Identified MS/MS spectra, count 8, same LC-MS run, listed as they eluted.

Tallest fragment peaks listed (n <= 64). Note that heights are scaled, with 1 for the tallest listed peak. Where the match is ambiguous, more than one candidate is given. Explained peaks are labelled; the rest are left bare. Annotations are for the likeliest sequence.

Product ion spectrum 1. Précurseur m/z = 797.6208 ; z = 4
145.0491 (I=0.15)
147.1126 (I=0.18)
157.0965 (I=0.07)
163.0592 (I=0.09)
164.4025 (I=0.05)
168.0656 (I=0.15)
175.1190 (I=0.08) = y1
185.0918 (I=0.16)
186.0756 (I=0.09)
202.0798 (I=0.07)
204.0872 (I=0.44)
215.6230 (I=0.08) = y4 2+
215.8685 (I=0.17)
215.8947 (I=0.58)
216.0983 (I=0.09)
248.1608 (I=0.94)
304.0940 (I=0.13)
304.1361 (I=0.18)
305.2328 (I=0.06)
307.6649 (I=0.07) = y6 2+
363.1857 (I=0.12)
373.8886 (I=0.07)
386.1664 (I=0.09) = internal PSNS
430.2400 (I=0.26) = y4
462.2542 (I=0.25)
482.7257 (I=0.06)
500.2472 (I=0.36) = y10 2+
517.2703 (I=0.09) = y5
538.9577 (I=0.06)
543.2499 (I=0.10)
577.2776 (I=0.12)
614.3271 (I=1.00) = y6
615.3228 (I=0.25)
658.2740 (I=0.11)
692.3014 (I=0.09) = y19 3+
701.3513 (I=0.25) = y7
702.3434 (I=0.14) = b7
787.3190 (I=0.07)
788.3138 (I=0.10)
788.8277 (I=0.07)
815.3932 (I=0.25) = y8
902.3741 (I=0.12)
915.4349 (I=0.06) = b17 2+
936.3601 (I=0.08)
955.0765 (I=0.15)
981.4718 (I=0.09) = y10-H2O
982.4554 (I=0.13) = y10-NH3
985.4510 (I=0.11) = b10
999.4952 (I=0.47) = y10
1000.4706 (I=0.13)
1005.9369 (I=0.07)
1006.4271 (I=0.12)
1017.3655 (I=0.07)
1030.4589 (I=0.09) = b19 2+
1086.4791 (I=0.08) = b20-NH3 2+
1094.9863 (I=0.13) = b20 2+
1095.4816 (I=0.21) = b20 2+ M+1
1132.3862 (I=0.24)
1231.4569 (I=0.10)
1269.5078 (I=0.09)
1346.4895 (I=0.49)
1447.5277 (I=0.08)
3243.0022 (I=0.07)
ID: AASQTDKPADKKEDESQTEEPSNSPSPGTR
How sure: strong, 90%
Lower-ranked matches: none
Mods: none
Error: -0.2 ppm
Explained intensity: 38%
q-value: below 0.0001
Residues whose order the peaks leave open: A1-K7, P8-D10, K12-Q17, T18-E19, P21-S22, P27-T29

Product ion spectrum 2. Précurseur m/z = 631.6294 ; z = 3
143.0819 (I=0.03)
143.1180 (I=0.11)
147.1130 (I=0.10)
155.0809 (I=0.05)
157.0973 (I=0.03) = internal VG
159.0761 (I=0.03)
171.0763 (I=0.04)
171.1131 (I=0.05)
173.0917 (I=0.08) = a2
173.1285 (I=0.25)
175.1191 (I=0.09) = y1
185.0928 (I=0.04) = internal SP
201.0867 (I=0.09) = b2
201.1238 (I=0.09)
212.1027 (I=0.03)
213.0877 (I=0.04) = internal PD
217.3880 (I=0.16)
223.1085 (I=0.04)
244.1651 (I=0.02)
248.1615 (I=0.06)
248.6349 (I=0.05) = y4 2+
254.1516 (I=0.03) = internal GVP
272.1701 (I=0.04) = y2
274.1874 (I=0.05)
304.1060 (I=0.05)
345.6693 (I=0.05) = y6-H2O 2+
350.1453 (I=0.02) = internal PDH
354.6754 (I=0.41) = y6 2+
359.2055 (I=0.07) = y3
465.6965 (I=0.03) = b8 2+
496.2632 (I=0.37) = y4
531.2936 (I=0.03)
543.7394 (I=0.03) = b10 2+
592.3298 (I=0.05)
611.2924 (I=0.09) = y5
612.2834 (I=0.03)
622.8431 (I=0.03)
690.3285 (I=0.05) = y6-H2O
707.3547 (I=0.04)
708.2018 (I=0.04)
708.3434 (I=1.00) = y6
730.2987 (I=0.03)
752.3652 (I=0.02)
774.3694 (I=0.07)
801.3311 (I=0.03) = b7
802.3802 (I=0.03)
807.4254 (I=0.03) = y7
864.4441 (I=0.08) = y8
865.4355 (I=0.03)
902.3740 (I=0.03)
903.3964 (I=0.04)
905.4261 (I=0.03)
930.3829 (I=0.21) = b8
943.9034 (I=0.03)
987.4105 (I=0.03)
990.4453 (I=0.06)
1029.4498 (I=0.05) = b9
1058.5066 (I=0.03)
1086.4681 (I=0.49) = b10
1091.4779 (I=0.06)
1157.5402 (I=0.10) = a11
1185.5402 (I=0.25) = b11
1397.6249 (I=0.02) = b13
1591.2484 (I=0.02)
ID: AEEEREGEVGVPDHSPR
How sure: very strong, 99%
Lower-ranked matches: none
Mods: none
Error: +0.2 ppm
Explained intensity: 67%
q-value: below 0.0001
Residues whose order the peaks leave open: A1-E2, E3-G7

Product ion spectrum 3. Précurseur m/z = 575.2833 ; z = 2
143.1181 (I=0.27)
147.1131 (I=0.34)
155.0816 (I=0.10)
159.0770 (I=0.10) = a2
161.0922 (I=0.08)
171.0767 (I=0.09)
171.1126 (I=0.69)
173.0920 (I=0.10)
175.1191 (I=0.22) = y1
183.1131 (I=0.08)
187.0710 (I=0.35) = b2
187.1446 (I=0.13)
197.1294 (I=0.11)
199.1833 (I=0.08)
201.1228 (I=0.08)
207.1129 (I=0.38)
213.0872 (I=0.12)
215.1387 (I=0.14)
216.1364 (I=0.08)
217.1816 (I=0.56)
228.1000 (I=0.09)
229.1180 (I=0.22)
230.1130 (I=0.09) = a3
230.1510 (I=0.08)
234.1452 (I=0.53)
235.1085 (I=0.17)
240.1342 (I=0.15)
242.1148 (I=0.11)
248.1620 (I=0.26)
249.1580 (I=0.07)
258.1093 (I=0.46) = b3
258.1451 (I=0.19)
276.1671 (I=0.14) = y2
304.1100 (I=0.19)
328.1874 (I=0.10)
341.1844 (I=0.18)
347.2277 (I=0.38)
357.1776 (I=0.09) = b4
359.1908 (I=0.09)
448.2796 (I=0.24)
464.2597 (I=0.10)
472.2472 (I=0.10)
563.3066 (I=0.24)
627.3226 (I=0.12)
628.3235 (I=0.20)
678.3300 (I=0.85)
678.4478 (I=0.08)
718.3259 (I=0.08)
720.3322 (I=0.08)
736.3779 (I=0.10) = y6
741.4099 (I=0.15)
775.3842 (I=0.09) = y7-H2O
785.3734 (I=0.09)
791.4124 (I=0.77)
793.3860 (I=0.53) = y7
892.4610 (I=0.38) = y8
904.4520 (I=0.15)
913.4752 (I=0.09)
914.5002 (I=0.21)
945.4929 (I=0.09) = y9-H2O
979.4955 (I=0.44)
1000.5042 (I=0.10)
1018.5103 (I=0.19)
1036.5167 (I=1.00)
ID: DAAVGMVTETR
How sure: very strong, 99%
Lower-ranked matches: none
Mods: none
Error: +2.2 ppm
Explained intensity: 19%
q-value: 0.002
Residues whose order the peaks leave open: D1-A2, M6-E9
Likely also present: IGSTIDDTISK (2+), giving y1 147.1131, b2 171.1126, y2 234.1452, b3 258.1451, y3 347.2277, b4 359.1908, y4 448.2796, y5 563.3066, y6 678.3300, y7 791.4124, y9 979.4955, y10 1036.5167

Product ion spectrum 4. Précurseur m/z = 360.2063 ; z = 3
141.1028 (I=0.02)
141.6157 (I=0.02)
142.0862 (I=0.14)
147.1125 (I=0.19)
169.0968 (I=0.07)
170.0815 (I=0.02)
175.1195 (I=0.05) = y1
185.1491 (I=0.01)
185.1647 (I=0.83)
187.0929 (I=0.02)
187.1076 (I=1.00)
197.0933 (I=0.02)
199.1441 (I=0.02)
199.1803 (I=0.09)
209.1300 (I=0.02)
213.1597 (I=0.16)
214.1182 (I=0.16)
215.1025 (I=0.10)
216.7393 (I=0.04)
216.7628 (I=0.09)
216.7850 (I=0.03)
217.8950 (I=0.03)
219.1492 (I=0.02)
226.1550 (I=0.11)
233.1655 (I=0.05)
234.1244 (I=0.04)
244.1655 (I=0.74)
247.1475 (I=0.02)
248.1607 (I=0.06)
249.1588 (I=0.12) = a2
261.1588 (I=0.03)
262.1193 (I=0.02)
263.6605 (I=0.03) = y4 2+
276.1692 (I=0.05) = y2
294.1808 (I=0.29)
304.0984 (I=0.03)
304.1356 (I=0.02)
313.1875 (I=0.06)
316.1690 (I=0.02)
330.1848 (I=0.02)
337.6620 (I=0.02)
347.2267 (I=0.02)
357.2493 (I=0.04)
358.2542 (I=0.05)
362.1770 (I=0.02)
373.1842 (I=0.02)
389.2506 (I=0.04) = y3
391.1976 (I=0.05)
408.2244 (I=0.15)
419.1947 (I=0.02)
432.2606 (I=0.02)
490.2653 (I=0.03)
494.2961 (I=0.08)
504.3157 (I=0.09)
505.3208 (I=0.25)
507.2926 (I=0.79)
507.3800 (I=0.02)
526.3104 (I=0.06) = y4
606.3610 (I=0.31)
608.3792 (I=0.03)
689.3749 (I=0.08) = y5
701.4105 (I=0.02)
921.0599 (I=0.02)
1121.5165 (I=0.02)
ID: LYIYHITR
How sure: strong, 90%
Lower-ranked matches: none
Mods: none
Error: -0.0 ppm
Explained intensity: 6%
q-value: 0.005
Residues whose order the peaks leave open: L1-I3

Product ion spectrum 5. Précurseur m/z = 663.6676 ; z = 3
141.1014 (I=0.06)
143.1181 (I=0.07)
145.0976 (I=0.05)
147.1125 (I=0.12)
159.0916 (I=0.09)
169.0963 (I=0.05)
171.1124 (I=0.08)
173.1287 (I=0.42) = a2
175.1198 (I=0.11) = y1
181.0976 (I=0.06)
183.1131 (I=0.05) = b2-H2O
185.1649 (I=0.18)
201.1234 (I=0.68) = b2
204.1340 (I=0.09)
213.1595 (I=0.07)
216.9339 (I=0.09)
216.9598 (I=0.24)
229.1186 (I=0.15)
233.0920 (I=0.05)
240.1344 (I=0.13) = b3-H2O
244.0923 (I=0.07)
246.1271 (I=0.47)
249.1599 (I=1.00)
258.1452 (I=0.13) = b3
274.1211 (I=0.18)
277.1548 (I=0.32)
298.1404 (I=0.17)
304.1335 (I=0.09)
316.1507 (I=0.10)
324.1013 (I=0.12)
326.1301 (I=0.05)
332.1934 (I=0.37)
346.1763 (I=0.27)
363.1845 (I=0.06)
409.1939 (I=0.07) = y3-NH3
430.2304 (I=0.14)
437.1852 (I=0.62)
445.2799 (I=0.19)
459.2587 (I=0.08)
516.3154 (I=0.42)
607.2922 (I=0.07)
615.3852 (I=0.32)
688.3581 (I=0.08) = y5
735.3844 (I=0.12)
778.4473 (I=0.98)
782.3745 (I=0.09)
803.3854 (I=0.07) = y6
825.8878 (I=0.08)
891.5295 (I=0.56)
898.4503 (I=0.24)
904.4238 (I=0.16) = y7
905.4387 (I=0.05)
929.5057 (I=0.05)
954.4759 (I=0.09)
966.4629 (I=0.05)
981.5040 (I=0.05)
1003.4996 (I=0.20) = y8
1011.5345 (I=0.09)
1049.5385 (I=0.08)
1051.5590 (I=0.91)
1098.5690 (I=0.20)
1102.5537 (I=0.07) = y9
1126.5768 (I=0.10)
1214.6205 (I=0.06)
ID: LSGIAAENMVVTDVYNHR
How sure: strong, 90%
Lower-ranked matches: none
Mods: none
Error: +1.2 ppm
Explained intensity: 17%
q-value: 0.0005
Residues whose order the peaks leave open: L1-S2, I4-M9, V14-H17
Likely also present: LYC(cam)IYVAIGQK (2+), giving y1 147.1125, b2 277.1548, y3 332.1934, b3 437.1852, y4 445.2799, y5 516.3154, y6 615.3852, y7 778.4473, y8 891.5295, y9 1051.5590, y10 1214.6205

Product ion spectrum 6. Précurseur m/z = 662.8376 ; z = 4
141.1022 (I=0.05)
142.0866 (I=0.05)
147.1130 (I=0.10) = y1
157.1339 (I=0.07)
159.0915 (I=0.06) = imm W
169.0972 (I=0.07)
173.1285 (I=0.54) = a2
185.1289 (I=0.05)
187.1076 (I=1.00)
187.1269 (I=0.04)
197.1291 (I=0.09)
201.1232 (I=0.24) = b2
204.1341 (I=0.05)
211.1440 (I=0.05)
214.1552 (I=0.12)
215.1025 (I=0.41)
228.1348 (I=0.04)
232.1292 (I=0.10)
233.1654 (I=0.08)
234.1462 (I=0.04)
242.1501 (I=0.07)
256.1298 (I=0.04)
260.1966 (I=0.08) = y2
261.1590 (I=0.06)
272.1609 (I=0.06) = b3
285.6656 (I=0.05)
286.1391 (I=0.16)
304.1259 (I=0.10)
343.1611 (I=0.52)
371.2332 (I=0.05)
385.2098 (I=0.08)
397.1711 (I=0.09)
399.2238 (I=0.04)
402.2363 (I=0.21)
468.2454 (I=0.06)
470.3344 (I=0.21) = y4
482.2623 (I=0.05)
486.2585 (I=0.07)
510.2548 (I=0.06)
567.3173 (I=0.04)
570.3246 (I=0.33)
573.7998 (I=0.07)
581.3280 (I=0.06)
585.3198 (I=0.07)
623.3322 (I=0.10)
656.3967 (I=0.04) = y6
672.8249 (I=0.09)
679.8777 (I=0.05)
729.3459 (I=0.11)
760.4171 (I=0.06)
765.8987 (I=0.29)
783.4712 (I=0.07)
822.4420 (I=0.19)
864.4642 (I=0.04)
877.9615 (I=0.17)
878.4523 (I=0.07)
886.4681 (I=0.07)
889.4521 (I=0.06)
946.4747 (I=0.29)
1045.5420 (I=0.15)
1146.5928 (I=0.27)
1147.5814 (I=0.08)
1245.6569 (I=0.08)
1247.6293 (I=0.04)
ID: TVAYHEAGHAVAGWYLEHADPLLK
How sure: strong, 90%
Lower-ranked matches: none
Mods: none
Error: +1.1 ppm
Explained intensity: 16%
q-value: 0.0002
Residues whose order the peaks leave open: T1-V2, Y4-H18, A19-D20, P21-L22
Likely also present: DVQIGDIVTVGEC(cam)RPLSK (3+), giving b2 215.1025, y2 234.1462, b3 343.1611, y6 760.4171, y7 889.4521, y8 946.4747, y9 1045.5420, y10 1146.5928, y11 1245.6569

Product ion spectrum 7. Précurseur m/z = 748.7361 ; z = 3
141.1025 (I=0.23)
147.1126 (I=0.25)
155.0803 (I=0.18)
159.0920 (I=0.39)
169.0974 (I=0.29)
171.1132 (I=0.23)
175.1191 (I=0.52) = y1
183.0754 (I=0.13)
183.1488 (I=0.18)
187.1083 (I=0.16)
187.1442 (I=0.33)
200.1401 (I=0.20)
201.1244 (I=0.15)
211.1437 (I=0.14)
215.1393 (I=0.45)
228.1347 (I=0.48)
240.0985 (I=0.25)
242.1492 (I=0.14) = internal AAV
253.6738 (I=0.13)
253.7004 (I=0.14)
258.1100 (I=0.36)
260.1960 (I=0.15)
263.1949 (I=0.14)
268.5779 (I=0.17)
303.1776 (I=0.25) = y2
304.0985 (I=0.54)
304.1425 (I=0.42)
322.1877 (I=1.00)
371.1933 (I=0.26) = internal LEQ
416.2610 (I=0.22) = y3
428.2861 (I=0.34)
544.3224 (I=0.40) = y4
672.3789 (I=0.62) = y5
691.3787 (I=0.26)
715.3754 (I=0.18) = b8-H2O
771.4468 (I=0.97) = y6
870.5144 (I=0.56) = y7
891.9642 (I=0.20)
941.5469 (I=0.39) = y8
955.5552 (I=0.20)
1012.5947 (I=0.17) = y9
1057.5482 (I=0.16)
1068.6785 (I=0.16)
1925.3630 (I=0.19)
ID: GAGSSIFILEQEAAVVQQIQR
How sure: strong, 90%
Lower-ranked matches: none
Mods: none
Error: -2.0 ppm
Explained intensity: 35%
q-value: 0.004
Residues whose order the peaks leave open: G1-E12

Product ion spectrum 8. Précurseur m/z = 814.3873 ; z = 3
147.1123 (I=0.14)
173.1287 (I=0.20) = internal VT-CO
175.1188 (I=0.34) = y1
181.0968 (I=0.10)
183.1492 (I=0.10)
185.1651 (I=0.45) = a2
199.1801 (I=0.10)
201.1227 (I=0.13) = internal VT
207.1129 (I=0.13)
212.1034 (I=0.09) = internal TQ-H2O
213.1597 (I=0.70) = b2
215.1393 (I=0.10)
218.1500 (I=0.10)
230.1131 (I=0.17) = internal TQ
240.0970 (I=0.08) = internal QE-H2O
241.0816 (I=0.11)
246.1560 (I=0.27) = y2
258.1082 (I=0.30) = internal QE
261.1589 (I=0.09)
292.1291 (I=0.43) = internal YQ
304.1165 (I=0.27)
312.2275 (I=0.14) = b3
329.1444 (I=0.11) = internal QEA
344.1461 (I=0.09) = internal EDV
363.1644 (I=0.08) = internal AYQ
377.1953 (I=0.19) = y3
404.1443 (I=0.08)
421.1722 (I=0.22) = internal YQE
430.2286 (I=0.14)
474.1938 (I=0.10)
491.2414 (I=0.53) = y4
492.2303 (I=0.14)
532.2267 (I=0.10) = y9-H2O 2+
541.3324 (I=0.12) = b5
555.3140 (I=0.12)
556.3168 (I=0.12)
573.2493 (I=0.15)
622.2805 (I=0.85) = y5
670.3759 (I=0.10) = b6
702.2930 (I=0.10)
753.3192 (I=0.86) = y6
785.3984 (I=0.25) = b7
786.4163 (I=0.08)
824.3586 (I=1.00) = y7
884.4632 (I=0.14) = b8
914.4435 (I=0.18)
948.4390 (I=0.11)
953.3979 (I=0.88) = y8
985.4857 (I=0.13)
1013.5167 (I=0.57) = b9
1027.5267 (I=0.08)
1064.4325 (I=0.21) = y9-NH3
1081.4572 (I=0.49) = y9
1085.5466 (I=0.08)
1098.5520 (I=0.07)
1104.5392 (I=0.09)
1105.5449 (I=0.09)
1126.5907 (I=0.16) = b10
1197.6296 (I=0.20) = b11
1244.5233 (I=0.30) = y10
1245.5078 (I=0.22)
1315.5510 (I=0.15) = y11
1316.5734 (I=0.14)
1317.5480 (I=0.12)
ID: LVVTQEDVELAYQEAMMNMAR
How sure: very strong, 99%
Lower-ranked matches: none
Mods: none
Error: -1.5 ppm
Explained intensity: 75%
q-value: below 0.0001
Residues whose order the peaks leave open: L1-V2, T4-Q5

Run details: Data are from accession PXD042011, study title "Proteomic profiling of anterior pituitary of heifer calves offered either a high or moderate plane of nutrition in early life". Sample source (organism): Bos taurus. Sample details: material: anterior pituitary; time: 21 weeks of age. Enzyme used for proteolysis: trypsin. The mass spectrometer used was Q Exactive HF, with HCD as the fragmentation method.